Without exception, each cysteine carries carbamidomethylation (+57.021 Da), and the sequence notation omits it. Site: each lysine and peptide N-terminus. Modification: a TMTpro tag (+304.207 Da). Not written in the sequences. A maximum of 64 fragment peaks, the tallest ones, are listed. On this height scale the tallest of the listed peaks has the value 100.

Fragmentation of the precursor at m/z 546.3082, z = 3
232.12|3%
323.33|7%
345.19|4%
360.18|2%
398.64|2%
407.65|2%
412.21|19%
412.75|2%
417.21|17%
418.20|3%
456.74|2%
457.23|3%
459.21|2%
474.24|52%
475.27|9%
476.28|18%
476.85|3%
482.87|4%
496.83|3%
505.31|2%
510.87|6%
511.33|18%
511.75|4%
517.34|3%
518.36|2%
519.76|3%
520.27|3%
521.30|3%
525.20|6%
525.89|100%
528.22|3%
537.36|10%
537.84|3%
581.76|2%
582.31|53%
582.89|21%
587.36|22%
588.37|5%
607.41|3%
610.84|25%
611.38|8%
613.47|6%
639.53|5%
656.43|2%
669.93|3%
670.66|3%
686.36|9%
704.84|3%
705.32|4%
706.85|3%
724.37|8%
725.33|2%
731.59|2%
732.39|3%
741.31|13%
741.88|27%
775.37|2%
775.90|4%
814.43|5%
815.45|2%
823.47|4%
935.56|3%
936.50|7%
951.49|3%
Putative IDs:
- QGYAVQVLGGQGR (prob. 99%)
Mods: only the fixed ones
Formula: C65[13C]7H118N20[15N]2O21
Calculated mass: 1635.9017 Da
Matched intensity: 62%
Protein's organism: Streptomyces formicae
Stretches of unproven order: Q1-A4, G12-R13
Peak assignments:
525.89 b7²⁺
582.31 b8²⁺
474.24 y5
610.84 b9²⁺
587.36 y6
412.21 b5²⁺
476.28 b6²⁺
417.21 y4
475.27 y5 isotope
686.36 y7
724.37 b4
814.43 y8
588.37 y6 isotope
823.47 b5
232.12 y2
951.49 b6
418.20 y4 isotope
360.18 y3
815.45 y8 isotope
725.33 b4 isotope

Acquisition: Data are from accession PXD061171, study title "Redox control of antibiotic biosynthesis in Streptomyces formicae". Origin (species): Streptomyces formicae. The protease used was trypsin. Instrument: Orbitrap Eclipse, CID. Fragment tolerance: 0.5 m/z.